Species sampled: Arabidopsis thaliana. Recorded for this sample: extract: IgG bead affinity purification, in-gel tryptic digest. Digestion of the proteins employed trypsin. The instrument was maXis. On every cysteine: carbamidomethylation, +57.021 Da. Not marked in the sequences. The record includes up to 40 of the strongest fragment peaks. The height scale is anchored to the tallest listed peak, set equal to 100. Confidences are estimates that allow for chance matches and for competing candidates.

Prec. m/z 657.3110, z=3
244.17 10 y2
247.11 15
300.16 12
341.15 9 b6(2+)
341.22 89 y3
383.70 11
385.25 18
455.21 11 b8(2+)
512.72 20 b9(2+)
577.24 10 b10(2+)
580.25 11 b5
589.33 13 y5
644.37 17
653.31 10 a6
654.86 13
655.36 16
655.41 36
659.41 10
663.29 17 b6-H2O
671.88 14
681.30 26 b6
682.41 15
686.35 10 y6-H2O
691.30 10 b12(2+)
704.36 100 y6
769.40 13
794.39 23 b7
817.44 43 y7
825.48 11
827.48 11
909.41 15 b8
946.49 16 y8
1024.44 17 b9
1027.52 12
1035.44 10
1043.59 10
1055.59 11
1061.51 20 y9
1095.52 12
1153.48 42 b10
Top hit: PVHMDTLDDEIDTFPPK
Posterior probability: 99%
PTMs: none
Theoretical neutral mass: 1968.9139 Da
Precursor error: -1.4 ppm
Intensity explained: 66%
Cleavages seen: 10 of 16
Stretches of unproven order: P1-D5, T13-F14, P16-K17